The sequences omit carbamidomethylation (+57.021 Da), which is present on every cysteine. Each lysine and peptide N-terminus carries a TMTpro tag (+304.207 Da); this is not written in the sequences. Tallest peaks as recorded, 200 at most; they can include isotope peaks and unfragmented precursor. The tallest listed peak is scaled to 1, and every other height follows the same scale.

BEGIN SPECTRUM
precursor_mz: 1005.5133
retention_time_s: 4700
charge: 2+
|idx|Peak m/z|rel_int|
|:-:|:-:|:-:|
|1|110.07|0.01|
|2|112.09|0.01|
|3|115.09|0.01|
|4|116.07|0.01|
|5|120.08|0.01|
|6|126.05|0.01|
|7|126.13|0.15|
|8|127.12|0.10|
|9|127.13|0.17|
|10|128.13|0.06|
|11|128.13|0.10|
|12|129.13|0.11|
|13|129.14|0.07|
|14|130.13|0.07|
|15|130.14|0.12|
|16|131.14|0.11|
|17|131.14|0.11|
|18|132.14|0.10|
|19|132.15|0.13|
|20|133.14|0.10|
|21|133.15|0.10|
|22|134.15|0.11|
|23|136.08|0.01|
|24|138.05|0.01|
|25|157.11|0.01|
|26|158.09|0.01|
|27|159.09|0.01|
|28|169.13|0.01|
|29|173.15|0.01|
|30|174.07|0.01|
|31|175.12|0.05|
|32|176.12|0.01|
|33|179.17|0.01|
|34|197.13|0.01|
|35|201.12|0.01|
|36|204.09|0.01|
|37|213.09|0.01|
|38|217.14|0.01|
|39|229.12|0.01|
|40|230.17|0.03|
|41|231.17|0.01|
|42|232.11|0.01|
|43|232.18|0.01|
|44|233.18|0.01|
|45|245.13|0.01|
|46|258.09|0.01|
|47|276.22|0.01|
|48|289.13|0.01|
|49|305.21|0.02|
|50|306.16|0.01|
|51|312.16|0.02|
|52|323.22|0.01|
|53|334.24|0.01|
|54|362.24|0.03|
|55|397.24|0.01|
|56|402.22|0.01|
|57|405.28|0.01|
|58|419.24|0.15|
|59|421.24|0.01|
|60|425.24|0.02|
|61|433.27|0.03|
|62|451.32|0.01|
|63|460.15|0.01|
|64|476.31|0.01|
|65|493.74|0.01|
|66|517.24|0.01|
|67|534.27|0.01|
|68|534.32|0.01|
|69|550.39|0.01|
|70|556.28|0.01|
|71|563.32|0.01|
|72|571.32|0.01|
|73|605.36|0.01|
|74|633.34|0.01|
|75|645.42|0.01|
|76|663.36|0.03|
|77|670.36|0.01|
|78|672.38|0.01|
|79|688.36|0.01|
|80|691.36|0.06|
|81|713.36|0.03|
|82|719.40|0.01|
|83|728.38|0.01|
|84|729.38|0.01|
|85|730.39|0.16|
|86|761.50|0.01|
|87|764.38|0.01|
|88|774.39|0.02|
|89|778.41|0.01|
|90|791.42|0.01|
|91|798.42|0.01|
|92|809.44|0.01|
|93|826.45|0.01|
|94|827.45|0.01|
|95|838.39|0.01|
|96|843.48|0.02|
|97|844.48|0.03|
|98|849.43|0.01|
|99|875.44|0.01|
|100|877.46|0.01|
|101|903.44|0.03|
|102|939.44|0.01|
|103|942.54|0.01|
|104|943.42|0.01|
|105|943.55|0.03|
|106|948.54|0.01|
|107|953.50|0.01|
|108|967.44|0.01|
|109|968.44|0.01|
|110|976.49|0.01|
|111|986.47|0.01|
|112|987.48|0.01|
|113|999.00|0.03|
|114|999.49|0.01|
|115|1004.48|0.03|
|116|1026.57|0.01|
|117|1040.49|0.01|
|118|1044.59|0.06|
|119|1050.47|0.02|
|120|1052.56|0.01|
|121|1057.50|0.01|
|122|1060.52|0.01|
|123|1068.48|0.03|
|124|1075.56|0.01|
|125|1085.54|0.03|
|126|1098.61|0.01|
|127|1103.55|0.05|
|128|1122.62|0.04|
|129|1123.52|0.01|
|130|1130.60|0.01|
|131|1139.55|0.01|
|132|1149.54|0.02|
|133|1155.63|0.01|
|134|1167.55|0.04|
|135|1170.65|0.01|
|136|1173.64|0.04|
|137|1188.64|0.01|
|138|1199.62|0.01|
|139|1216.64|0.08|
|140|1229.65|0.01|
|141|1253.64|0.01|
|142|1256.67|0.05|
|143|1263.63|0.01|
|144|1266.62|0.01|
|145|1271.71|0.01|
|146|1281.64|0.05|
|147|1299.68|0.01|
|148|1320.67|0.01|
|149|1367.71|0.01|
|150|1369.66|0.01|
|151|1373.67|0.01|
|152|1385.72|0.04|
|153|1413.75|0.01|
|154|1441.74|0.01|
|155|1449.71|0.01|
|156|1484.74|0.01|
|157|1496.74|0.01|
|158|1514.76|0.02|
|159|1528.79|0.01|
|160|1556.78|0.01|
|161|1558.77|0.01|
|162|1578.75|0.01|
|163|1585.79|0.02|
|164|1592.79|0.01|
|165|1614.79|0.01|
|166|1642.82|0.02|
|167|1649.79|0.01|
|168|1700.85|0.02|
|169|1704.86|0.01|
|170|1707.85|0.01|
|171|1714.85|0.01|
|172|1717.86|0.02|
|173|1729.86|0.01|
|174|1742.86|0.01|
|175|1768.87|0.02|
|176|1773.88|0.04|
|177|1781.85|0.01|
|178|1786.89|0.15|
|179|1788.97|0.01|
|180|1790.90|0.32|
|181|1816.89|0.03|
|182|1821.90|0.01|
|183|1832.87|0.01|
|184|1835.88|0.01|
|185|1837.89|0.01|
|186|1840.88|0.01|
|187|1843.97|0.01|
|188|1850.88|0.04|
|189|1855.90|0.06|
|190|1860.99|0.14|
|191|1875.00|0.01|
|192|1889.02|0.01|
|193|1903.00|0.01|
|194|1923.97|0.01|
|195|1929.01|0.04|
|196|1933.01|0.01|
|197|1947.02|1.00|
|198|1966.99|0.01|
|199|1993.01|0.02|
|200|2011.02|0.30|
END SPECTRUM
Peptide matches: {"GAEEM(ox)ETVIPVDIMR": "confident"}
Modifications: oxidation on M5
Elemental formula: C79[13C]7H145N19[15N]2O29S2
Precursor error: -0.7 ppm
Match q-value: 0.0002
Protein's organism: Rattus norvegicus
Observed mass: 2009.012 Da
Labelled peaks: Imm-R-NH3 (112.09) | reporter ion (126.13) | reporter ion (127.12) | reporter ion (127.13) | reporter ion (128.13) | reporter ion (128.13) | reporter ion (129.13) | reporter ion (129.14) | reporter ion (130.13) | reporter ion (130.14) | reporter ion (131.14) | reporter ion (131.14) | reporter ion (132.14) | reporter ion (132.15) | reporter ion (133.14) | reporter ion (133.15) | reporter ion (134.15) | y(1)-H2O (157.11) | y(1)-NH3 (158.09) | y(1) (175.12) | y(1) M+1 (176.12) | y(2)-NH3 (289.13) | tag ion (305.21) | y(2) (306.16) | a(1) (334.24) | b(1) (362.24) | y(3)-NH3 (402.22) | a(2) (405.28) | y(3) (419.24) | b(2) (433.27) | y(4)-NH3 (517.24) | y(4) (534.27) | a(3) (534.32) | y(5) (633.34) | a(4) (663.36) | b(4) (691.36) | y(6)-NH3 (713.36) | y(6) (730.39) | b(5)-CH4SO (774.39) | y(7)-NH3 (826.45) | b(5) (838.39) | y(7) (843.48) | b(6)-CH4SO (903.44) | a(6) (939.44) | y(8) (942.54) | b(6) (967.44) | b(7)-CH4SO (1004.48) | y(9)-NH3 (1026.57) | a(7) (1040.49) | b(7)-H2O (1050.47) | b(7) (1068.48) | b(8)-CH4SO (1103.55) | a(8) (1139.55) | b(8)-H2O (1149.54) | b(8) (1167.55) | b(9)-CH4SO (1216.64) | b(13) (1704.86)

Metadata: Source organism: Rattus norvegicus. Recorded for this sample: material: hippocampus; time: young adult (8 weeks old at start); tmt mix: ethanol gavage and water gavage rats; fraction: 14. Proteins were cut into peptides with trypsin. The peptides were measured on Q Exactive HF.